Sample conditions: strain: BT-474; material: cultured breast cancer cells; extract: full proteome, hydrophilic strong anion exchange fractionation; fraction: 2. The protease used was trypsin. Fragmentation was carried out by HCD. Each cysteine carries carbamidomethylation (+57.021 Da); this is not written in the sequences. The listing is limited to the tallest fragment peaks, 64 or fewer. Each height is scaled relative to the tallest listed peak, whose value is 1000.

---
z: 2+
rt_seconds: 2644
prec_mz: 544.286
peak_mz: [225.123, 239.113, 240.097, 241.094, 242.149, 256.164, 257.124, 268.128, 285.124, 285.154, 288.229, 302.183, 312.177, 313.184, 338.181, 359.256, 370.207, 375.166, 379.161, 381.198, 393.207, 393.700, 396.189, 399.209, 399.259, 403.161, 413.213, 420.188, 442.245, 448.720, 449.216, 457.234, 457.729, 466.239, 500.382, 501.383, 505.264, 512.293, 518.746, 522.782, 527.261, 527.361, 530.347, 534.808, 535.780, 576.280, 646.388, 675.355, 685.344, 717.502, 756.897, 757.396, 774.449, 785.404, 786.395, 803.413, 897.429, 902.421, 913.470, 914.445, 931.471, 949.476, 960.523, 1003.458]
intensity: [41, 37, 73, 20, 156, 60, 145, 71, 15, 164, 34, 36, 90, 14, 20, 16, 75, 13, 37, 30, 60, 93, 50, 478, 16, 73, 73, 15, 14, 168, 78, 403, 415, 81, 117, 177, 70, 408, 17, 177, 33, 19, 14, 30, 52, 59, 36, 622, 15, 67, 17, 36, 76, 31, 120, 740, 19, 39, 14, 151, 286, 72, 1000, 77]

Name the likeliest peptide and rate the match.
(+43.01)-IQQYISHR 99%

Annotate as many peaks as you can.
[(803.41, "y6"), (675.36, "y5"), (399.21, "y3"), (457.73, "y7-NH3^2+"), (512.29, "y4"), (931.47, "y7"), (448.72, "b7-NH3^2+"), (285.15, "b2"), (914.45, "y7-NH3"), (257.12, "QQ internal"), (393.70, "y6-NH3^2+"), (312.18, "y2"), (466.24, "y7^2+"), (413.21, "b3"), (268.13, "b2-NH3"), (393.21, "y6-H2O^2+"), (576.28, "b4"), (396.19, "b3-NH3"), (785.40, "y6-H2O"), (381.20, "y3-H2O"), (338.18, "y5^2+"), (420.19, "QQY internal")]

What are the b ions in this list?
b2, b3 and b4.

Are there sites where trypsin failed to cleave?
None were missed.

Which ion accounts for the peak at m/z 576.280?
The peak at m/z 576.280 belongs to b4, i.e. the first 4 residues (IQQY), charge 1+.